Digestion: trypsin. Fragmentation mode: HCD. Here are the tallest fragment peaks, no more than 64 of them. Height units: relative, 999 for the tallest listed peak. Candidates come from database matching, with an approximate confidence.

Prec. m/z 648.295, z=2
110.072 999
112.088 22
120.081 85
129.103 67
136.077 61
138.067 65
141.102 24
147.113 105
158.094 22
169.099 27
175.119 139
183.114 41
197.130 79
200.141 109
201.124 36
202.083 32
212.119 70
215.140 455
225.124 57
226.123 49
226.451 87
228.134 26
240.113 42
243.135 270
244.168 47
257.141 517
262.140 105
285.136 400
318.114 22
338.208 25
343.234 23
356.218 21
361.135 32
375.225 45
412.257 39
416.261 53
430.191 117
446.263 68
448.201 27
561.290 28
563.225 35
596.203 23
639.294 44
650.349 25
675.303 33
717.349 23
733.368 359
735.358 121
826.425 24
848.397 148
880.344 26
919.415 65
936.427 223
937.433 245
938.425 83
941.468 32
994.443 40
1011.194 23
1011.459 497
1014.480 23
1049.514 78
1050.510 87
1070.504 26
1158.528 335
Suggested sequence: HFYDGMEIQR, high
Chemical formula: C57H82N16O17S | Monoisotopic mass: 1294.5765 Da | Matched intensity: 66% | Bond coverage: 6 of 9
Interpreted peaks: 110.072 -> imm(H), 112.088 -> imm(R-NH3), 120.081 -> imm(F), 136.077 -> imm(Y), 158.094 -> y_1-NH3, 175.119 -> y_1, 215.140 -> internal-EI-CO, 225.124 -> internal-EI-H2O, 243.135 -> internal-EI, 257.141 -> a_2, 285.136 -> b_2, 318.114 -> internal-GME, 416.261 -> y_3, 430.191 -> b_3-H2O, 448.201 -> b_3, 563.225 -> b_4, 639.294 -> p-H2O++, 733.368 -> y_6, 848.397 -> y_7, 994.443 -> y_8-NH3, 1011.459 -> y_8, 1158.528 -> y_9